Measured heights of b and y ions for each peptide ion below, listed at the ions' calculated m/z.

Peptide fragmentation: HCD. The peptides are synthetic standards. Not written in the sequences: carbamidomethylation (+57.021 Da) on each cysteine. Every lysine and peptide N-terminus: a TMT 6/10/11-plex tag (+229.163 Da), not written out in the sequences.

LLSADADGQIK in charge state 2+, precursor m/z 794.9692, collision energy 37
```text
343.254	100 = b1
376.276	76 = y1
456.338	53 = b2
489.360	33 = y2
543.370	35 = b3
614.407	14 = b4
617.418	7 = y3
674.440	86 = y4
729.434	65 = b5
789.467	12 = y5
800.472	10 = b6
860.504	36 = y6
915.498	46 = b7
972.520	8 = b8
975.531	12 = y7
1046.568	10 = y8
1100.578	22 = b9
1133.600	22 = y9
1213.663	7 = b10
1246.684	17 = y10
```

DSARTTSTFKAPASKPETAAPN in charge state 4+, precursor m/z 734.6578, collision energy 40
```text
133.061	11 = y1
230.114	100 = y2
301.151	6 = y3
330.187	5 = b4(2+)
345.197	9 = b1
432.229	2 = b2
503.266	3 = b3
518.628	3 = b10(3+)
542.307	3 = b11(3+)
598.337	1 = b13(3+)
627.347	2 = b14(3+)
659.367	2 = b4
746.433	4 = b15(3+)
760.415	1 = b5
777.438	5 = b10(2+)
812.957	3 = b11(2+)
821.799	5 = b17(3+)
855.481	5 = b18(3+)
861.483	1 = b12(2+)
864.478	2 = y21(3+)
879.160	4 = b19(3+)
902.839	2 = b20(3+)
940.518	2 = b14(2+)
1196.611	2 = b9
```

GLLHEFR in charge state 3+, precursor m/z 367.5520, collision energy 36
```text
175.119	32 = y1
287.192	68 = b1
294.648	21 = y4(2+)
322.187	51 = y2
325.713	2 = b4(2+)
351.190	1 = y5(2+)
390.234	1 = b5(2+)
400.276	100 = b2
451.230	42 = y3
513.360	39 = b3
588.289	22 = y4
701.373	3 = y5
```